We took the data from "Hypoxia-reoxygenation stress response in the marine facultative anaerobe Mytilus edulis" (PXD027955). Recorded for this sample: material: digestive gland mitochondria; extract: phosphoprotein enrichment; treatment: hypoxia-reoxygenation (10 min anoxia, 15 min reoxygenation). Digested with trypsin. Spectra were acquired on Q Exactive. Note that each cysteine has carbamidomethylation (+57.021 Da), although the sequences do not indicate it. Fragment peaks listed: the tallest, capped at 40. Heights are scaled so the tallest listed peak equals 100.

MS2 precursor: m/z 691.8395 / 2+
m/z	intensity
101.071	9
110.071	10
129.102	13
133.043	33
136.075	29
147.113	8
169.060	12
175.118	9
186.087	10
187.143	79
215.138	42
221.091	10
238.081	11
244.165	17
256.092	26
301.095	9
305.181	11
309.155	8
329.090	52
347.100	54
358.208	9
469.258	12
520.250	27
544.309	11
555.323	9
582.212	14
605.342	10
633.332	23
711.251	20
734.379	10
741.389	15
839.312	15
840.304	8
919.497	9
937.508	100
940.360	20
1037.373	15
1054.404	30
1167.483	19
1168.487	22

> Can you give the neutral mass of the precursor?
1381.664 Da, found by subtracting 1.00728 from the m/z and multiplying the difference by 2.

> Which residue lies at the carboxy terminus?
K, that is, lysine.

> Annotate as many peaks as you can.
147.113 y1 +K, 305.181 y3 +TG, 555.323 y5 +HI, 741.389 y7 +GE, 937.508 y9 +PV, 469.258 y9++, 347.100 b3 +EGC, 129.102 y1-H2O, 919.497 y9-H2O, 169.060 b2-H2O, 329.090 b3-H2O, 520.250 int PVGEH, 633.332 int PVGEHI, 110.071 imm H, 133.043 imm C(cam)

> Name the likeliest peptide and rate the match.
EGCVPVGEHITGK [99%]
Further peaks fit a co-eluting peptide: TLLNTQECCSR/2 at m/z 691.31, with 175.118 y1, 215.138 b2, 582.212 y4, 711.251 y5, 839.312 y6, 940.360 y7, 1054.404 y8, 1167.483 y9